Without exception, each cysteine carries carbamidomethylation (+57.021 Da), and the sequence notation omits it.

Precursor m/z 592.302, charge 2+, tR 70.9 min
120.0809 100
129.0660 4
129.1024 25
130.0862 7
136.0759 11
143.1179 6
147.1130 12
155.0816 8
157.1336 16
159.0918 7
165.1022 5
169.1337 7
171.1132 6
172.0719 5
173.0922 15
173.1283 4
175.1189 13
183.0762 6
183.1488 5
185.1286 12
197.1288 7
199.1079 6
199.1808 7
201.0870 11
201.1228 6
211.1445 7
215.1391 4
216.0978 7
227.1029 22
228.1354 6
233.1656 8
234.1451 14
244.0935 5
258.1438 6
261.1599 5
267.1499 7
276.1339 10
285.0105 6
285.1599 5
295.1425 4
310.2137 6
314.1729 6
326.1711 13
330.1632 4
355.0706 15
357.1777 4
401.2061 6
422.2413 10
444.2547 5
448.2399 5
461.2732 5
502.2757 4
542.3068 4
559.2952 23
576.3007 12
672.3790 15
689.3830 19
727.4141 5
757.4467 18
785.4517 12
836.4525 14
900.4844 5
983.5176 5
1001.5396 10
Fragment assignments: imm. F (120.0809) | y(1)-18 (129.1024) | y(1)-17 (130.0862) | y(1) (147.1130) | a(2) (173.0922) | b(2)-18 (183.0762) | b(2) (201.0870) | y(2) (234.1451) | int(LDQ) (357.1777) | y(4) (461.2732) | y(5) (576.3007) | y(6) (689.3830) | y(7) (836.4525) | y(8) (983.5176)
Peptide candidates:
  EAFFLDQVSK 0.99
Formula: C55H82N12O17; Monoisotopic mass: 1182.5921 Da; Share of listed intensity explained: 38%; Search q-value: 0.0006; Neutral mass: 1182.589 Da; Order not fixed by the main ion series: E1-A2, Q7-V8

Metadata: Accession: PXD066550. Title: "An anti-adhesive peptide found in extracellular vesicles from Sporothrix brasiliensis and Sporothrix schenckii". Origin (species): Sporothrix sp. EVs lyophilized, bead-lysed in 8 M urea, reduced (DTT), alkylated (iodoacetamide), trypsin-digested, stage-tip desalted; nanoLC C18 90-min gradient on Orbitrap Exploris 480, DDA with HCD. Enzymatic digestion was performed using trypsin. Acquisition details: instrument Orbitrap Exploris 480, fragmentation HCD.